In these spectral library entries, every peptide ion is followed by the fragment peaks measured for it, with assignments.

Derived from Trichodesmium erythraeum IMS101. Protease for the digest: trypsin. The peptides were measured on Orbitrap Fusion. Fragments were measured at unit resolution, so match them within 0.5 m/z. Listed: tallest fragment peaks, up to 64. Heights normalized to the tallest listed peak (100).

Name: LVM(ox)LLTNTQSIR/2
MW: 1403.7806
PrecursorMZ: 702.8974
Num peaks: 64
147.06 7
175.16 20 y1
183.15 5
185.17 12 a2
188.08 15
213.18 12 b2
215.14 8
219.15 15
227.12 5
233.13 75
234.10 9
235.13 5
243.11 6
244.13 6
247.07 6
261.08 100
262.11 12
294.18 14
304.14 12
357.19 6 y3-18
360.16 26 b3
374.15 20
375.19 10 y3
388.12 5
393.17 6
411.24 7
433.17 8
473.22 6 b4
492.24 6
503.23 6 y4
520.25 25
521.26 6
683.26 21
684.34 11
718.31 14 y6
780.30 7
797.32 32
798.28 11
803.43 6
819.41 60 y7
820.37 13 y7 13C
866.33 6
867.31 9
884.33 99
885.33 41
886.36 7
915.50 5 y8-17
932.47 32 y8
933.52 14 y8 13C
1013.41 12 b9-17
1014.34 10 b9-17 13C
1015.42 6
1031.37 83
1032.42 51
1033.41 11
1045.58 28 y9
1046.53 16 y9 13C
1128.56 15
1129.56 8
1144.46 48
1145.47 33
1146.47 12
1273.50 8
1274.42 6
Reliability: 0.90
Next best: LM(ox)VLLTNTQSIR (prob. 0.05)

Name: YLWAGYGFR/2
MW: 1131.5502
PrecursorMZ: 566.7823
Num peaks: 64
130.20 4
132.10 3
136.06 57
137.15 3
147.11 2
158.07 4 y1-17
158.78 3
159.09 46 imm W
160.10 3
170.06 5
175.05 10 y1
185.12 3
187.09 2
213.11 2
230.14 5
241.08 3
249.15 47 a2
250.12 6
258.14 4
272.18 4
277.20 10 b2
278.07 4
298.12 2
300.14 3 y5^2
305.17 5 y2-17
315.12 3
349.18 2
362.16 8 y3-17
379.18 8 y3
390.17 2
397.15 2
418.20 2
420.17 6
420.73 4
450.18 3
463.24 2 b3
518.18 2
525.23 3 y4-17
534.27 5 b4
535.24 4
542.24 11 y4
543.27 3 y4 13C
564.24 3
582.30 7 y5-17
583.22 2 y5-17 13C
599.27 54 y5
600.27 15 y5 13C
653.35 5 y6-17
654.31 2 y6-17 13C
670.29 72 y6
670.82 3
671.34 24
672.28 3
682.29 2
821.31 3
822.26 4
839.32 6 y7-17
840.29 4 y7-17 13C
856.36 100 y7
856.81 4
857.40 46
858.39 5
969.39 7 y8
970.40 4 y8 13C
Reliability: 0.99

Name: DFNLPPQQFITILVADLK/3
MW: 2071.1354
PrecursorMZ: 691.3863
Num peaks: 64
147.19 30 y1
154.11 26
175.25 30
195.06 33
233.24 35
235.08 98 a2
260.22 47 y2
305.09 33
307.14 24
339.17 25
341.13 32
351.21 40
375.18 48 y3
377.14 94 b3
404.36 27
428.13 24 y4-18
431.14 38
446.16 35 y4
448.19 24
451.19 35
512.27 31
519.20 26
544.28 39 b9^2
545.24 63 y5
555.22 33
568.36 26
569.28 36 b5-18
572.16 26
572.64 31
580.29 23
586.24 26
598.26 78
600.81 28 b10^2
614.35 23
628.30 33
647.35 26
658.31 43 y6
659.40 33
669.83 23
681.38 26
683.34 52
684.77 34
687.43 45
711.34 41
712.42 44
716.32 37
731.95 24
743.88 29 y13^2
744.35 27
771.48 22 y7
792.42 65 y14^2
793.40 33
794.39 25
795.38 26 b7-17
804.35 23
836.41 32
852.33 23
856.36 22
872.51 100 y8
873.55 32 y8 13C
907.42 34 b16^2
934.36 23
1261.82 40
1324.45 32
Reliability: 0.99

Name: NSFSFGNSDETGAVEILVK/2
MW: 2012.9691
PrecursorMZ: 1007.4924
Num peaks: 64
147.07 31 y1
174.08 33 a2
202.04 82 b2
207.15 33
235.06 49
246.12 47 y2
304.13 36
313.15 22
314.14 26
322.11 23
331.13 53 b3-18
332.12 32
342.17 25 y3-17
349.17 100 b3
350.12 20 b3 13C
356.14 28
359.22 54 y3
400.08 24
401.14 35
418.14 60 b4-18
419.13 20
436.18 40 b4
440.10 23
458.19 23
470.18 21
472.32 63 y4
520.22 20
543.14 21
555.22 22 a5
565.24 18 b5-18
569.17 18
571.28 28
573.15 19
583.31 33 b5 or y5-18
587.22 21 y11^2
601.35 72 y5
622.25 18 b6-18
700.40 50 y6
701.39 24 y6 13C
702.25 20
715.21 22
771.43 37 y7
814.32 18
828.49 65 y8
829.44 30 y8 13C
833.37 18 y16^2
865.61 18
902.35 21
929.59 46 y9
930.57 24 y9 13C
960.45 26
974.92 30
975.39 66
975.86 36
1058.52 33 y10
1059.49 19 y10 13C
1173.58 38 y11
1174.56 35 y11 13C
1260.58 43 y12
1261.60 21 y12 13C
1374.68 20 y13
1431.63 50 y14
1432.62 31 y14 13C
1665.81 18 y16
Reliability: 0.99